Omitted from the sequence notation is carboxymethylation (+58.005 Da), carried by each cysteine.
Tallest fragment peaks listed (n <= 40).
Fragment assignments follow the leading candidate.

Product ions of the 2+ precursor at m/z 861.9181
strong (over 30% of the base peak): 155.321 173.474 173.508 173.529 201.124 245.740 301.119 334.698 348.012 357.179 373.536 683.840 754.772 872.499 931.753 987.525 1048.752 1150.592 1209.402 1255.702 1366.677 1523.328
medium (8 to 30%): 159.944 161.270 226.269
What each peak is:
ion	m/z
y(7)	872.499
y(8) +D	987.525
y(9) +Y	1150.592
y(11) +SE	1366.677
y(11)^2	683.840
b(3) +DIQ	357.179
a(2)	201.124
Peptide: DIQSEYDNKVDQLR
Certainty: fairly confident, 90%
Monoisotopic mass: 1721.8220 Da; Precursor error: -0.2 ppm; Intensity explained: 44%; Bonds covered: 4 of 13; Organism: Mytilus edulis; Precursor neutral mass: 1721.822 Da; Stretches of unproven order: D1-Q3, S4-E5, N8-R14

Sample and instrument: Biological source: Mytilus edulis. Protease used: trypsin. Acquired on Orbitrap Fusion.